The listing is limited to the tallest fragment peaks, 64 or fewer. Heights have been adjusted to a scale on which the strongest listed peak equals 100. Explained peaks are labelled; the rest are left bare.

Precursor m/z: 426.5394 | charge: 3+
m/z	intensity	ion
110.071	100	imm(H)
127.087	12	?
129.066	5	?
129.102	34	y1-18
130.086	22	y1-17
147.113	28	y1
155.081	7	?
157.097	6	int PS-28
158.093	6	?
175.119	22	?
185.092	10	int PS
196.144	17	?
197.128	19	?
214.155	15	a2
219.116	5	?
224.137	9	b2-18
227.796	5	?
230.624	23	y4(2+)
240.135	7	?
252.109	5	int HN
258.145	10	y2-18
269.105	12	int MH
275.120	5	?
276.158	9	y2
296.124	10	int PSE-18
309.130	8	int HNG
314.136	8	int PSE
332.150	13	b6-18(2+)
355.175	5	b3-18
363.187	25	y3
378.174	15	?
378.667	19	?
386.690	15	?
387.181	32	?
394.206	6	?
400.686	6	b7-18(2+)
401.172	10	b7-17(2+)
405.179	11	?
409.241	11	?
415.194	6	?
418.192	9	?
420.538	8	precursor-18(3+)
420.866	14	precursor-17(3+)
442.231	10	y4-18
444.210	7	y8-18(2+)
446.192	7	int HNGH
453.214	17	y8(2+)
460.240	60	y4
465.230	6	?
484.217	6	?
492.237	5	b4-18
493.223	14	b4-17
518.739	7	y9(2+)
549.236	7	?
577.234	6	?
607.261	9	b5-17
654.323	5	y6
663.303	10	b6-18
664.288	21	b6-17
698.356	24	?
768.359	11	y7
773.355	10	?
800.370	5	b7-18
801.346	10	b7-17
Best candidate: QLMHNGHPSEK
Probability: 99%
Elemental formula: C53H84N18O17S
Matched intensity: 67%
Cleavages seen: 8 of 10
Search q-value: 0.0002
Protein match: Spectrin beta chain, non-erythrocytic 1 (Sptbn1, Q62261)
Organism: Mus musculus
Observed mass: 1276.596 Da
Order not shown by the fragments: Q1-L2, G6-H7

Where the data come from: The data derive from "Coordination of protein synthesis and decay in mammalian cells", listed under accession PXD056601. organism=Mus musculus. enzyme=trypsin. Spectra were recorded on Orbitrap Exploris 480 using HCD fragmentation.